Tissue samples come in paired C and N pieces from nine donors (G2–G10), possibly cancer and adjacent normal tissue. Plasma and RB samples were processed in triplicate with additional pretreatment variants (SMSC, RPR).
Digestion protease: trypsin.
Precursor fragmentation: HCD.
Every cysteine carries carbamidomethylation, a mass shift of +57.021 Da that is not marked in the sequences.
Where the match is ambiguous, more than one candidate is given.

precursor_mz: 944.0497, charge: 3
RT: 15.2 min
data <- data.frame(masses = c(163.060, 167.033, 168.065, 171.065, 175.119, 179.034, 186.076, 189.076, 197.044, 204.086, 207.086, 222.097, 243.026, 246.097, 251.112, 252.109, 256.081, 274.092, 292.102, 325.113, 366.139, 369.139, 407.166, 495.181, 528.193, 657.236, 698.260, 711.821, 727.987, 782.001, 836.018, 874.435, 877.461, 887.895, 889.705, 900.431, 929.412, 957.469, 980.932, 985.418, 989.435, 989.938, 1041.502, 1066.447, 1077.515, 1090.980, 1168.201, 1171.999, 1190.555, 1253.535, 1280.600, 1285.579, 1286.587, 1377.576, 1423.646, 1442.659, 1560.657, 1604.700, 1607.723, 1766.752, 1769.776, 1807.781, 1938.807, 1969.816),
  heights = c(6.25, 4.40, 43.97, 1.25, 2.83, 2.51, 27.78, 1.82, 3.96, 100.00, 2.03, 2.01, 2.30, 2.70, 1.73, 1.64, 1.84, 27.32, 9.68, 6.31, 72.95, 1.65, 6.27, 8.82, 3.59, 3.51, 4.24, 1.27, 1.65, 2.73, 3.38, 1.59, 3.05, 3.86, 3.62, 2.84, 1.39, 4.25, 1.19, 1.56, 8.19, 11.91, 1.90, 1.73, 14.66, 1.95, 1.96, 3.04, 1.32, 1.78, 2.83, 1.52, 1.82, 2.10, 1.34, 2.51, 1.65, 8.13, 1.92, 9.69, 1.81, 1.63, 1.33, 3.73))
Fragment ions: 175.12 [y1 +R] | 1285.58 [y11] | 711.82 [y12²⁺ +H] | 252.11 [b2 +NH] | 168.07 [oxonium HexNAc-2H2O] | 186.08 [oxonium HexNAc-H2O] | 204.09 [oxonium HexNAc] | 366.14 [oxonium HexHexNAc] | 528.19 [oxonium Hex2HexNAc] | 887.90 [Y0²⁺] | 889.71 [Y5³⁺] | 989.44 [Y1²⁺] | 1090.98 [Y2²⁺] | 1172.00 [Y3²⁺] | 989.94 [Y1²⁺ M+1] | 1286.59 [y11 M+1]
Match: NHTHGACLVECPSHR plus an N-glycan near 1054 Da; its composition is open, taking the precursor as the M+1 isotope peak
Posterior probability: 90%
Not ruled out: n/a